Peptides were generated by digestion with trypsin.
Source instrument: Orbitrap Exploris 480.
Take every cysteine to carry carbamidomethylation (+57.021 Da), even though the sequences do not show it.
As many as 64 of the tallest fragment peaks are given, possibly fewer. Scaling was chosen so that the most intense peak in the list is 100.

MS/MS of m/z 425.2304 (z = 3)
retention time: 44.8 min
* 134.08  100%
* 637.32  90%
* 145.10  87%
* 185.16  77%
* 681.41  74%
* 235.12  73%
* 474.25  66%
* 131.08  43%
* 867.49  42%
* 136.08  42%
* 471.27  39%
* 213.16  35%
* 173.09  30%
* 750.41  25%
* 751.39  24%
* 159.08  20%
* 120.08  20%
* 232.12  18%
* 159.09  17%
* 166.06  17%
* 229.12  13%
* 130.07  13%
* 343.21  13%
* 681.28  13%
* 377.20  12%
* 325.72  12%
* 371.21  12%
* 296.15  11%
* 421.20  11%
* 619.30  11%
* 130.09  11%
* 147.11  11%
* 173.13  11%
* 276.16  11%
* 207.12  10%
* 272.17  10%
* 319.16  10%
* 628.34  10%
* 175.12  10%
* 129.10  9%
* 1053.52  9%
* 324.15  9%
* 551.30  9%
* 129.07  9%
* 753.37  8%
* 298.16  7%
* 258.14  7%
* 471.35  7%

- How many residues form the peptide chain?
  Residue count: 11.

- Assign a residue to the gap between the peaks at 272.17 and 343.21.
  Subtraction gives 71.04, which matches the residue mass of alanine (A) (71.04).

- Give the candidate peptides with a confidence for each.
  {"TAPHWPLQAPR": "99%"}

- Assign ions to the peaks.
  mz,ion
145.10,a2
159.09,Imm-W
173.09,b2
175.12,y1
272.17,y2
343.21,y3
421.20,internal PHW
471.27,y4
681.41,y6
867.49,y7

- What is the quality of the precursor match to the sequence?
  Theoretical m/z = 425.2315, thus error = -2.6 ppm.

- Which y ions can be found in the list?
  y1, y2, y3, y4, y6 and y7.

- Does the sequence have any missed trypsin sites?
  No, none.

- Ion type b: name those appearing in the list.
  b2.